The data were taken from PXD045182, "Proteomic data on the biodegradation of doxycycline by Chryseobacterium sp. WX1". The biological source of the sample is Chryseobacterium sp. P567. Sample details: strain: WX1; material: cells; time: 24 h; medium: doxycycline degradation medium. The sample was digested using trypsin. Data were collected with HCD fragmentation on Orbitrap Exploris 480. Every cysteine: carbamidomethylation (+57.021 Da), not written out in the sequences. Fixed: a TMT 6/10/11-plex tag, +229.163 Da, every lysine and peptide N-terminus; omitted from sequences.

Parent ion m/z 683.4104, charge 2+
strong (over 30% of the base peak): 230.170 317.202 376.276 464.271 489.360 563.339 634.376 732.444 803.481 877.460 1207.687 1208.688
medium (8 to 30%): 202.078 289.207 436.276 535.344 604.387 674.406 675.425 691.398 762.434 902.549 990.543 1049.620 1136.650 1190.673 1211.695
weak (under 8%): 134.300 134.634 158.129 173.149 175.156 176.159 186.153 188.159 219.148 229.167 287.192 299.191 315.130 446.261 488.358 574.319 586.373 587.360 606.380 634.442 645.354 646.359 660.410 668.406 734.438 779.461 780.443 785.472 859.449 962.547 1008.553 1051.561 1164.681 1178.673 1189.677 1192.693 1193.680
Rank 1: SFVAGADIK
Confidence in the match: almost certain, 99%
Alternatives: none found
Modifications: only the fixed ones
Molecular formula: C57[13C]8H106N12[15N]2O17
Precursor mass error: -0.5 ppm
Bonds covered: 8 of 8
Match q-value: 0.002
Peak identities: 489.360: y2 | 877.460: b7 | 230.170: whole tag | 803.481: y6 | 563.339: b3 | 464.271: b2 | 732.444: y5 | 317.202: b1 | 376.276: y1 | 634.376: b4 | 902.549: y7 | 535.344: a3 | 1049.620: y8 | 436.276: a2 | 604.387: y3 | 674.406: prec-18^2+ | 691.398: b5 | 762.434: b6 | 990.543: b8 | 289.207: a1 | 675.425: y4 | 734.438: a6 | 446.261: b2-18 | 606.380: a4 | 315.130: int. AGAD | 962.547: a8 | 859.449: b7-18 | 785.472: y6-18 | 587.360: y3-17 | 586.373: y3-18